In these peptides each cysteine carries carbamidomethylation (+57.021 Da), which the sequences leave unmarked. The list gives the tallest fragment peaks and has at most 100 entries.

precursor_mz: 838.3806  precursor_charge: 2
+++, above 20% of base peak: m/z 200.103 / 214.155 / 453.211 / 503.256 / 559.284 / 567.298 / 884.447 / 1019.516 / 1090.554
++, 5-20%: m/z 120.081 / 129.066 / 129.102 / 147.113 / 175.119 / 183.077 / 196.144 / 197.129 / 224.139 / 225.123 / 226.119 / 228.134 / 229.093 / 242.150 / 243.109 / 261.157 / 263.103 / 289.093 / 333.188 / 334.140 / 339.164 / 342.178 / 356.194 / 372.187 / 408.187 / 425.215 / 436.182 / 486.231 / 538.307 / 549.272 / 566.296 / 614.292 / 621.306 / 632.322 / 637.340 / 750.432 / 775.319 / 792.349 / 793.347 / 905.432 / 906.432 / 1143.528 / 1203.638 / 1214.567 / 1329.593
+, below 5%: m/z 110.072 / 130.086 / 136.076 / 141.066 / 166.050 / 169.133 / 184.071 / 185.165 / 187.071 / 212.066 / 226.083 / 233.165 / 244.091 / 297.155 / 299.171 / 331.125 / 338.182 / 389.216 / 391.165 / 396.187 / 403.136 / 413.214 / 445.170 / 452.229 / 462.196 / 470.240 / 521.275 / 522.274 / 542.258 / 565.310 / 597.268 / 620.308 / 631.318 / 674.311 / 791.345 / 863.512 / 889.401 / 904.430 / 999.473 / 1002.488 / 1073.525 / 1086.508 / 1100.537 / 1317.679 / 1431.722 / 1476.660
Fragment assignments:
| m/z | ion |
|---|---|
| 175.119 | y1 +R |
| 333.188 | y3 +SA |
| 559.284 | y5 +PE |
| 674.311 | y6 +D |
| 884.447 | y8 +PL |
| 999.473 | y9 +D |
| 1086.508 | y10 +S |
| 1143.528 | y11 +G |
| 1214.567 | y12 +A |
| 1329.593 | y13 +D |
| 1476.660 | y14 +F |
| 200.103 | b2 +AQ |
| 462.196 | b4 +FD |
| 542.258 | y5-NH3 |
| 183.077 | b2-NH3 |
| 445.170 | b4-NH3 |
| 244.091 | internal-DAG |
| 331.125 | internal-DAGS |
| 334.140 | internal-FDA |
| 120.081 | F immonium |
Proposed peptide: AQFDAGSDPLDPESAR (confident)
PTMs: none
Molecular formula: C70H106N20O28
Theoretical neutral mass: 1674.7485 Da
Mass error: -1.1 ppm
Share of listed intensity explained: 33%
Bond coverage: 11 of 15
Source protein: SFRICE_002777 (SFRICE_002777, A0A2H1WBF0)
Organism: Spodoptera frugiperda
Neutral mass: 1674.747 Da

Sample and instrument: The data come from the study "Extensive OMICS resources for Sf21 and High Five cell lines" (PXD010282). Species listed for the study: Spodoptera frugiperda and Trichoplusia ni. Sample conditions: strain: Sf21; material: cells; extract: tryptic peptides, high pH reversed-phase prefractionated; method: MaxQuant Andromeda peak list, HCD FTMS. Digestion: trypsin. Fragment peaks have been charge-reduced to 1+ wherever their charge could be determined.